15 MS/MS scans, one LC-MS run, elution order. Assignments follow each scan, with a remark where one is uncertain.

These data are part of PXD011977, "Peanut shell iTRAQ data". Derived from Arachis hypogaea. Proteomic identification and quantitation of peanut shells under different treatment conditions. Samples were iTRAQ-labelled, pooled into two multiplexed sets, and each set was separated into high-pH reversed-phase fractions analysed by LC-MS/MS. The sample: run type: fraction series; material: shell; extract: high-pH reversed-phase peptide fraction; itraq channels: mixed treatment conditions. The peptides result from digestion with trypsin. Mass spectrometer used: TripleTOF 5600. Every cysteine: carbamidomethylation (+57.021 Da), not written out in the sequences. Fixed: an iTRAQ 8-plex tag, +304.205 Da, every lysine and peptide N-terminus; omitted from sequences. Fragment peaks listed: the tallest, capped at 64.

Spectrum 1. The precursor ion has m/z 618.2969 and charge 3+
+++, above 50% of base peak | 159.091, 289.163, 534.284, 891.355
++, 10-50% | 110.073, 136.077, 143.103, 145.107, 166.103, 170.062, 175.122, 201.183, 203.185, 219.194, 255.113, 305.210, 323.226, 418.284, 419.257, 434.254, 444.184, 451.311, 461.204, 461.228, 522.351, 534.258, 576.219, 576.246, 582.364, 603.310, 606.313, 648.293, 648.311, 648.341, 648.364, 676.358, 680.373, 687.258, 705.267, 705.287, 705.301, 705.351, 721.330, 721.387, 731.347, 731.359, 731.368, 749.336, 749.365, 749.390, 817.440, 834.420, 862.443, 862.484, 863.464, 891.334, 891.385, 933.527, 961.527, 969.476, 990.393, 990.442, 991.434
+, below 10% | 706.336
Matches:
1) NDNTLVWEDGDNR via the M+1 peak (prob. 99%)
Theoretical neutral mass: 1850.8702 Da
Ions assigned: 159.091 [imm W], 175.122 [y_1], 289.163 [y_2], 419.257 [b_1], 444.184 [y_4-NH3], 461.204 [y_4], 534.284 [b_2], 576.246 [y_5], 687.258 [y_6-H2O], 705.287 [y_6], 731.359 [b_4-H2O], 749.365 [b_4], 862.443 [b_5], 891.355 [y_7], 933.527 [a_6], 961.527 [b_6], 990.442 [y_8]

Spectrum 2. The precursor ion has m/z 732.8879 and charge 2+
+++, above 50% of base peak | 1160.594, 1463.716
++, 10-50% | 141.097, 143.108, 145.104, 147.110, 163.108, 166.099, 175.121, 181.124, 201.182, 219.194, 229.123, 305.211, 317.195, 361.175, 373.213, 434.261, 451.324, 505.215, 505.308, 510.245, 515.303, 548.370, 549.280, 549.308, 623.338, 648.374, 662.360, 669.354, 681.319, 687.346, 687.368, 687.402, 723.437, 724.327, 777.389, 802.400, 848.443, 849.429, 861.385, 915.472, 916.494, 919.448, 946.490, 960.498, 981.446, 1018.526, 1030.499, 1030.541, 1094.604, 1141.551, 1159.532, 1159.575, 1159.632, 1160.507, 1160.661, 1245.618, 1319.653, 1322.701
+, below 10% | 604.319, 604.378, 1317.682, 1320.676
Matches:
1) EDIDAAVEAAR via the M+1 peak (prob. 99%)
Theoretical neutral mass: 1462.7570 Da
Ions assigned: 175.121 [y_1], 305.211 [tag ion], 317.195 [y_3], 434.261 [b_1], 549.280 [b_2], 662.360 [b_3], 669.354 [y_7-H2O], 687.368 [y_7], 777.389 [b_4], 802.400 [y_8], 848.443 [b_5], 915.472 [y_9], 919.448 [b_6], 1018.526 [b_7], 1030.499 [y_10]

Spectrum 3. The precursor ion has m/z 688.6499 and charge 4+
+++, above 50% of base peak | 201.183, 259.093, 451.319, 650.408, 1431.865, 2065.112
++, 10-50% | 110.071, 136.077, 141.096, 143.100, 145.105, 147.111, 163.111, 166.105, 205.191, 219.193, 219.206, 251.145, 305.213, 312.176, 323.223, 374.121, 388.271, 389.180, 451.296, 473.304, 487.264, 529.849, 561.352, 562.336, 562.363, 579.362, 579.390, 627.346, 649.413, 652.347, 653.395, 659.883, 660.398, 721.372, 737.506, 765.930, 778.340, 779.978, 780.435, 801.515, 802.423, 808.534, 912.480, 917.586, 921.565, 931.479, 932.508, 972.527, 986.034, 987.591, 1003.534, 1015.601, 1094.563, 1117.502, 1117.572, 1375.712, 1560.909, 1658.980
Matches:
1) KAHLMEIQVN(+0.98)GGTIAQK (prob. 35%)
2) KAHIMEIQVN(+0.98)GGTIAQK (prob. 35%)
3) KAHLMEIQVNGGTIAQK via the M+1 peak (prob. 10%)
4) KAHLMEIQ(+0.98)VNGGTIAQK (prob. 10%)
Ions assigned under the best match: 110.071 [imm H], 305.213 [tag ion], 451.319 [y_1], 473.304 [b_3++], 529.849 [b_4++], 650.408 [y_3], 659.883 [b_6++], 737.506 [b_1], 808.534 [b_2], 921.565 [y_6], 972.527 [y_15++], 986.034 [b_13-H2O++], 1431.865 [b_7], 1658.980 [b_9]

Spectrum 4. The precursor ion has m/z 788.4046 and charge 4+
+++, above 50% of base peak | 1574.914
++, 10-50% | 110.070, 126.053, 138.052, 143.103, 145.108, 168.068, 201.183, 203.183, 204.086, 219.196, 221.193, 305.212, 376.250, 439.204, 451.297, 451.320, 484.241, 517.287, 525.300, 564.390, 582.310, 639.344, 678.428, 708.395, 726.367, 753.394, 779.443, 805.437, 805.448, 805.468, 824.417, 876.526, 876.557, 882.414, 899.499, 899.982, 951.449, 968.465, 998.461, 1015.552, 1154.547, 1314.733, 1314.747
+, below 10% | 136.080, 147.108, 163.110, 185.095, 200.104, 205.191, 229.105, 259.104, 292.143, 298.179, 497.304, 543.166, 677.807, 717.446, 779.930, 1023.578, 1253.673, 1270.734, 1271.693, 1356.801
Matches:
1) GYGGNAGSN(+0.98)AQAPSIADPGHFPTLGGK (prob. 65%)
2) GYGGNAGSNAQAPSIADPGHFPTLGGK via the M+1 peak (prob. 25%)
3) something unlisted (prob. 10%)
The 1 Da shift has two readings: isotope or deamidation.
Ions assigned under the best match: 110.070 [imm H], 292.143 [int. PGH], 298.179 [int. PSI], 305.212 [tag ion], 451.320 [y_1], 484.241 [int. PSIAD], 497.304 [a_2], 525.300 [b_2], 582.310 [b_3], 639.344 [b_4], 753.394 [b_5], 824.417 [b_6], 876.557 [y_6], 899.499 [y_15++], 951.449 [b_8-NH3], 968.465 [b_8], 1154.547 [b_10], 1314.747 [y_10]

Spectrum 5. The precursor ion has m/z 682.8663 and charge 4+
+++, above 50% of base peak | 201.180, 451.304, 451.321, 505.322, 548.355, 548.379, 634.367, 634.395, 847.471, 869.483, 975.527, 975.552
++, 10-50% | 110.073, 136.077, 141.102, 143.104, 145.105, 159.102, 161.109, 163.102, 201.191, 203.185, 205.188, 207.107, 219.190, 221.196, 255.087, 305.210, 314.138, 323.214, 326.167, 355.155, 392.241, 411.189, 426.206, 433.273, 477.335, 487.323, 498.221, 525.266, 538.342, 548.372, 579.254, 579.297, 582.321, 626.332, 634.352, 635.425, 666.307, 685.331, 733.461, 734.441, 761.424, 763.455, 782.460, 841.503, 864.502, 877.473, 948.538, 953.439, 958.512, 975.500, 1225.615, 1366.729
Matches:
1) SIEVNQPPTDSVSSLSFSPK via the M+1 peak (prob. 90%)
Theoretical neutral mass: 2726.4588 Da
Ions assigned: 305.210 [tag ion], 392.241 [b_1], 451.321 [y_1], 477.335 [a_2], 487.323 [b_2-H2O], 505.322 [b_2], 548.372 [y_2], 634.367 [b_3], 782.460 [y_4], 847.471 [b_5], 869.483 [y_5], 958.512 [b_6-NH3], 975.552 [b_6]

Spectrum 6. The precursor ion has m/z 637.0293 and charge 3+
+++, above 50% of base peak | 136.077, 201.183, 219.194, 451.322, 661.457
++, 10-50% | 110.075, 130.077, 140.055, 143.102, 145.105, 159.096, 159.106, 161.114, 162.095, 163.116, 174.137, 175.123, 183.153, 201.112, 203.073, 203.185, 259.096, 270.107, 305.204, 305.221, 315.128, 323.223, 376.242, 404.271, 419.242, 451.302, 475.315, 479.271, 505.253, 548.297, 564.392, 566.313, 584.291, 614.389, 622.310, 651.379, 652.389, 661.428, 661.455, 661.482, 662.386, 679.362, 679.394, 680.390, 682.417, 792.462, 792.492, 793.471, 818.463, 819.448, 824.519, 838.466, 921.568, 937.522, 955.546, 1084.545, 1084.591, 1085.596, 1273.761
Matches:
1) SSSILYEYPIK via the M+1 peak (prob. 99%)
Theoretical neutral mass: 1907.0865 Da
Ions assigned: 136.077 [imm Y], 451.322 [y_1], 479.271 [b_2], 548.297 [b_3-H2O], 564.392 [y_2], 566.313 [b_3], 661.455 [y_3], 679.394 [b_4], 792.492 [b_5], 824.519 [y_4], 937.522 [b_6-H2O], 955.546 [b_6], 1084.591 [b_7], 1085.596 [b_7 isotope]

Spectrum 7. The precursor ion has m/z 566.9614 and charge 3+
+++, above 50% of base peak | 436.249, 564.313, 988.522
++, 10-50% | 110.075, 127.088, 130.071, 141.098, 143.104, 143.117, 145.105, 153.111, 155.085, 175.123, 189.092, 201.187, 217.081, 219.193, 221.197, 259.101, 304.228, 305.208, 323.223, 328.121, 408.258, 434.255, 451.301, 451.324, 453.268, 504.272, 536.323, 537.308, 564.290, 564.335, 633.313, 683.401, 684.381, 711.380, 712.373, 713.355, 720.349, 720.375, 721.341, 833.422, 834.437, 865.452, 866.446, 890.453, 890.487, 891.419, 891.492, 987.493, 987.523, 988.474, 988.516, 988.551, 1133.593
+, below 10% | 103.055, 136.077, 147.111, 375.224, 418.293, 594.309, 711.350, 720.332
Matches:
1) MQFPGISEESLR via the M+1 peak (prob. 99%)
Theoretical neutral mass: 1696.8761 Da
Ions assigned: 408.258 [a_1], 436.249 [b_1], 504.272 [y_4], 536.323 [a_2], 564.313 [b_2], 633.313 [y_5], 711.380 [b_3], 720.349 [y_6], 833.422 [y_7], 865.452 [b_5], 890.453 [y_8], 987.523 [y_9], 988.522 [y_9 isotope]

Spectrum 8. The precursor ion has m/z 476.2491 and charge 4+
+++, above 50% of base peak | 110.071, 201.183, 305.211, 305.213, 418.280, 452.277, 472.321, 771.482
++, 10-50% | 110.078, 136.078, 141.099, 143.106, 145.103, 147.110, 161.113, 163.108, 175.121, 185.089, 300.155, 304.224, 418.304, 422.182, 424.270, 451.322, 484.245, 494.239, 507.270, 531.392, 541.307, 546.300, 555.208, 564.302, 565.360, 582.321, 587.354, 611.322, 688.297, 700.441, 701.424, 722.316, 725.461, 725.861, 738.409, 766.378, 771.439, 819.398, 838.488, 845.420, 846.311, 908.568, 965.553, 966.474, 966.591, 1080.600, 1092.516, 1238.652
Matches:
1) FPN(+0.98)GTN(+0.98)GHALDILAR (prob. 90%)
Theoretical neutral mass: 1900.9950 Da
Ions assigned: 110.071 [imm H], 175.121 [y_1], 300.155 [int. ALD], 305.213 [tag ion], 452.277 [b_1], 472.321 [y_4], 484.245 [y_14+++], 582.321 [y_11-H2O++], 587.354 [y_5], 611.322 [y_12-NH3++], 700.441 [y_6], 725.861 [y_14++], 771.482 [y_7], 965.553 [y_9], 1080.600 [y_10], 1238.652 [y_12]

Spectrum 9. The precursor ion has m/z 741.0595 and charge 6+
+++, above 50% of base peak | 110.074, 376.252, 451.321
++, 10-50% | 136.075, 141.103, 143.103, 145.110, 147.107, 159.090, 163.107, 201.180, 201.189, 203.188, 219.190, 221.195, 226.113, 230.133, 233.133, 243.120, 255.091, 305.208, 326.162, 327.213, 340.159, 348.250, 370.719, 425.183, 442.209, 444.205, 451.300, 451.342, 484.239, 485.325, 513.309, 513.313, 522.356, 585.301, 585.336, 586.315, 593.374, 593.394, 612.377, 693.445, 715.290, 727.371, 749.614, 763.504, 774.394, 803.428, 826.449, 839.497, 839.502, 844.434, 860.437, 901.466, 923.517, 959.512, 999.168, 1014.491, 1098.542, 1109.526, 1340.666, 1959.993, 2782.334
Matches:
1) AHVQVVDSN(+0.98)GNRVYDEELQEGHVLVVPQNFAVAAK (prob. 35%)
2) AHVQVVDSNGN(+0.98)RVYDEELQEGHVLVVPQNFAVAAK (prob. 5%)
3) something unlisted (prob. 60%)
Too few site-determining ions to place the modification firmly.
Ions assigned under the best match: 110.074 [imm H], 136.075 [imm Y], 340.159 [int. PQN], 348.250 [a_1], 370.719 [b_4++], 376.252 [b_1], 451.321 [y_1], 513.309 [b_2], 522.356 [y_2], 593.394 [y_3], 612.377 [b_3], 763.504 [y_5], 839.502 [b_5], 1109.526 [b_17++], 1959.993 [b_15], 2782.334 [b_22]

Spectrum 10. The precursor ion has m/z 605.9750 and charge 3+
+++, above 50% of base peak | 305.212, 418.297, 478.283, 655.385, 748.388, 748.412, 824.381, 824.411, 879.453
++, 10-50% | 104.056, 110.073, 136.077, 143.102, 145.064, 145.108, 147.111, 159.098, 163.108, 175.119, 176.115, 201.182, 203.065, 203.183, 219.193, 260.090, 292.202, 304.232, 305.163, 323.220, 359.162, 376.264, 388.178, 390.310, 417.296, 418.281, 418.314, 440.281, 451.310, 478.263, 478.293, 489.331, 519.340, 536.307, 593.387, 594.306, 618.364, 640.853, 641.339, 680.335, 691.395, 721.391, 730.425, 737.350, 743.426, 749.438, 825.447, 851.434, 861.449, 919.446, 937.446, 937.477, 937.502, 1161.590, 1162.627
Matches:
1) LASN(+0.98)GMLSGSDGVFR (prob. 98%)
Theoretical neutral mass: 1814.9140 Da
Ions assigned: 175.119 [y_1], 260.090 [int. SN(+0.98)G], 305.163 [y_2-NH3], 305.212 [tag ion], 418.297 [b_1], 478.283 [y_4], 489.331 [b_2], 680.335 [y_6], 691.395 [b_4], 737.350 [y_7], 748.412 [b_5], 824.381 [y_8], 861.449 [b_6-H2O], 879.453 [b_6], 919.446 [y_9-H2O], 937.477 [y_9]

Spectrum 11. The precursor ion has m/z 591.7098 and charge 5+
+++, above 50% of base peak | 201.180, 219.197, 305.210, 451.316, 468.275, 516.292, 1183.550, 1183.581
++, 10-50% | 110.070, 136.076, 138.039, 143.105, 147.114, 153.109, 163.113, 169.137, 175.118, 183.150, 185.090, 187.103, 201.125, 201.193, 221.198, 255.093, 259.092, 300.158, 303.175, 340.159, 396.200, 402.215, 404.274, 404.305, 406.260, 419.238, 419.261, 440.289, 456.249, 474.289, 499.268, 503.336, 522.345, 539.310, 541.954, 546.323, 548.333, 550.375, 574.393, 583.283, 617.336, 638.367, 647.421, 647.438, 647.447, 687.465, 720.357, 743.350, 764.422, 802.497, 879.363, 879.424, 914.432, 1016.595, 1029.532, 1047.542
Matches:
1) YHAN(+0.98)GIDKDPIEIDFTPPFR (prob. 85%)
2) something unlisted (prob. 15%)
Theoretical neutral mass: 2953.5435 Da
Ions assigned: 110.070 [imm H], 136.076 [imm Y], 175.118 [y_1], 303.175 [b_2++], 305.210 [tag ion], 396.200 [b_4++], 402.215 [y_3-NH3], 419.238 [y_3], 440.289 [a_1], 468.275 [b_1], 499.268 [y_4-NH3], 516.292 [y_4], 541.954 [b_9+++], 617.336 [y_5], 764.422 [y_6], 879.424 [y_7]

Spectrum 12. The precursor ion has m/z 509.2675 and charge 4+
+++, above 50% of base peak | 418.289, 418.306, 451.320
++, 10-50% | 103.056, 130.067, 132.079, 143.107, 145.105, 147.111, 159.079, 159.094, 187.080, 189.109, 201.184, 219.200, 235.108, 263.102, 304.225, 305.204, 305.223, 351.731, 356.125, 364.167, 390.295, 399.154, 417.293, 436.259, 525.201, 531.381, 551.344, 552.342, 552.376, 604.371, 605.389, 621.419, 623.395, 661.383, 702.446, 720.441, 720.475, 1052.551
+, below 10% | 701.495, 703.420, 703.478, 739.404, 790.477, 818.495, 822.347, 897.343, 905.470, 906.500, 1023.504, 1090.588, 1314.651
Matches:
1) LWGEN(+0.98)FFDPATK (prob. 95%)
Theoretical neutral mass: 2033.0720 Da
Ions assigned: 159.094 [imm W], 351.731 [y_4-H2O++], 390.295 [a_1], 418.289 [b_1], 451.320 [y_1], 525.201 [int. N(+0.98)FFD], 552.376 [y_2], 604.371 [b_2], 605.389 [y_3-H2O], 623.395 [y_3], 702.446 [y_4-H2O], 703.420 [y_4-NH3], 905.470 [b_5], 1052.551 [b_6], 1314.651 [b_8]

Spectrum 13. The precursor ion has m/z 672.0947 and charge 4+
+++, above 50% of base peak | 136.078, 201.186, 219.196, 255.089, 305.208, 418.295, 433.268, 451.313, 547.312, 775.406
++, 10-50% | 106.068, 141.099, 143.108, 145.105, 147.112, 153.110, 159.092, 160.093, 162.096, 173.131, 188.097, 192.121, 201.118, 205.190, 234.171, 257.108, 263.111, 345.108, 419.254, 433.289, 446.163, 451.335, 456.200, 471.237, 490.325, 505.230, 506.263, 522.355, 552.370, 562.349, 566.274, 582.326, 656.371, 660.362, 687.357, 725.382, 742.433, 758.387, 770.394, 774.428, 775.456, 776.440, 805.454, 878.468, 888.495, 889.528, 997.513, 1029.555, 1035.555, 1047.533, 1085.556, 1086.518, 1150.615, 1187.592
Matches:
1) QNLDIFDFSLTNDDYQK via the M+1 peak (prob. 90%)
2) QNLDIFDFSLTN(+0.98)DDYQK (prob. 5%)
The 1 Da shift has two readings: isotope or deamidation.
Theoretical neutral mass: 2683.3591 Da
Ions assigned under the best match: 136.078 [imm Y], 305.208 [tag ion], 433.268 [b_1], 451.313 [y_1], 547.312 [b_2], 562.349 [y_2-NH3], 742.433 [y_3], 758.387 [b_4-NH3], 775.406 [b_4], 888.495 [b_5], 1035.555 [b_6], 1086.518 [y_6], 1150.615 [b_7], 1187.592 [y_7]

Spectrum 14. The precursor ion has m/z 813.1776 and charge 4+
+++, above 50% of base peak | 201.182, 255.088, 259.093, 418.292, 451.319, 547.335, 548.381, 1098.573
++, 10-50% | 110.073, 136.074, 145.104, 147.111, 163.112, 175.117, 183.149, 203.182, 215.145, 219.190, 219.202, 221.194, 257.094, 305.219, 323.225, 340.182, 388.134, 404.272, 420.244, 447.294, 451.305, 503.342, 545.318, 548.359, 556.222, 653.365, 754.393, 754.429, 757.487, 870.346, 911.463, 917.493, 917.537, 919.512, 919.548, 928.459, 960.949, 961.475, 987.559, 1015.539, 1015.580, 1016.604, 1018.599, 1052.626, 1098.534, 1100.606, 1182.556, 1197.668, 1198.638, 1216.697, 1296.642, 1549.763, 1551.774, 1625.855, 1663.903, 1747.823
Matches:
1) LEPIEEVTIEVNDEHVGLVMEGLSHR via the M+1 peak (prob. 75%)
2) something unlisted (prob. 25%)
Ions assigned: 110.073 [imm H], 175.117 [y_1], 340.182 [int. EPI], 418.292 [b_1], 547.335 [b_2], 757.487 [b_4], 928.459 [y_8], 960.949 [y_17++], 987.559 [a_6], 1015.580 [b_6], 1098.573 [y_10], 1197.668 [b_8-H2O]

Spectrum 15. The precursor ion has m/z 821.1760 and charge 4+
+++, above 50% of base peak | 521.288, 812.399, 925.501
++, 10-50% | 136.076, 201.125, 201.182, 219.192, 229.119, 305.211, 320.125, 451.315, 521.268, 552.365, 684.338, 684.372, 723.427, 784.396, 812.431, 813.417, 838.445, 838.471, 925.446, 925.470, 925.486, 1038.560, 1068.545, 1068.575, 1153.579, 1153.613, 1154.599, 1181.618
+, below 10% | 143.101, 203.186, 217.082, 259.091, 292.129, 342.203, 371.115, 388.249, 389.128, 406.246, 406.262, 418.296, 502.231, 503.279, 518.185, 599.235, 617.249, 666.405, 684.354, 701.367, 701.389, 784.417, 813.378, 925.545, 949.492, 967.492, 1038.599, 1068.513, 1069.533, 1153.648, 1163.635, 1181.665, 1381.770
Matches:
1) TDYQLIDISEDGFVSLLTEN(+0.98)GNTK (prob. 99%)
Theoretical neutral mass: 3280.6812 Da
Ions assigned: 136.076 [imm Y], 217.082 [int. SE], 229.119 [int. ID], 292.129 [int. YQ], 305.211 [tag ion], 320.125 [int. DGF], 342.203 [int. LID], 389.128 [int. SEDG], 406.262 [b_1], 451.315 [y_1], 503.279 [b_2-H2O], 521.288 [b_2], 552.365 [y_2], 666.405 [y_3], 684.354 [b_3], 723.427 [y_4], 812.399 [b_4], 838.445 [y_5], 925.486 [b_5], 949.492 [y_6-H2O], 967.492 [y_6], 1038.560 [b_6], 1068.545 [y_7], 1153.613 [b_7], 1163.635 [y_8-H2O], 1181.618 [y_8], 1381.770 [y_10]